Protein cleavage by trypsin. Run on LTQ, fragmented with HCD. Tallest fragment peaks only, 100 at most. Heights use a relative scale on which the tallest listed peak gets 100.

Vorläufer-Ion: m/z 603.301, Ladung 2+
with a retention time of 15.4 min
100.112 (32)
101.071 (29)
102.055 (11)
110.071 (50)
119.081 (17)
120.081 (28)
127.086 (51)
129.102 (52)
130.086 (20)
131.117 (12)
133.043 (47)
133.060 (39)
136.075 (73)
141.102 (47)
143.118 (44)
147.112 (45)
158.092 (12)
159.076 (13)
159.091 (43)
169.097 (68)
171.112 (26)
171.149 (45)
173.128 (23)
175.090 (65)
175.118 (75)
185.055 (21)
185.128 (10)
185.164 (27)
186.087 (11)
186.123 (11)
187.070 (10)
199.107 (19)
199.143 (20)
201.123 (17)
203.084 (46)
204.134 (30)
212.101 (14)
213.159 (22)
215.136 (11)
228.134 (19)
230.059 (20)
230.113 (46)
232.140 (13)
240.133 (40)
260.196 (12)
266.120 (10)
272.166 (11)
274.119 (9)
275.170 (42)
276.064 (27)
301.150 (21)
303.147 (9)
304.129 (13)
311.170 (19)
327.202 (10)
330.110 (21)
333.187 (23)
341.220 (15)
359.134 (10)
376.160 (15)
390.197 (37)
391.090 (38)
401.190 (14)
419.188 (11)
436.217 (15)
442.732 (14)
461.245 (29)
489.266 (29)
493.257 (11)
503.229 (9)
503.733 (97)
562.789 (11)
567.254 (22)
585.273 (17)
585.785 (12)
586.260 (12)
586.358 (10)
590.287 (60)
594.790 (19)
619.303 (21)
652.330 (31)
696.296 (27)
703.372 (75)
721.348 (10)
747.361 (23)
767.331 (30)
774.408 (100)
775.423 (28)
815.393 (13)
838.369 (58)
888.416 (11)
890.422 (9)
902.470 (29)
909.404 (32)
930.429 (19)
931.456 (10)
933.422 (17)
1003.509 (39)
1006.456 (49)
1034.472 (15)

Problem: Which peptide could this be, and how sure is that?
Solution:
1) AMTQALEQTGR [very high]

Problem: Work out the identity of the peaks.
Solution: 101.071 [immonium Q], 102.055 [immonium E], 158.092 [y1-NH3], 175.090 [a2], 175.118 [y1], 203.084 [b2], 232.140 [y2], 301.150 [TQA internal], 304.129 [b3], 333.187 [y3], 442.732 [y8-H2O^2], 461.245 [y4], 493.257 [y9-H2O^2], 503.229 [b5], 590.287 [y5], 594.790 [p-NH3^2], 703.372 [y6], 774.408 [y7], 902.470 [y8], 1003.509 [y9]
Likely co-fragmented peptide: C[+57.0215]DDYYVDAGK [z=2] - 147.112 [y1], 204.134 [y2], 275.170 [y3], 276.064 [b2], 390.197 [y4], 391.090 [b3], 489.266 [y5], 652.330 [y6], 815.393 [y7]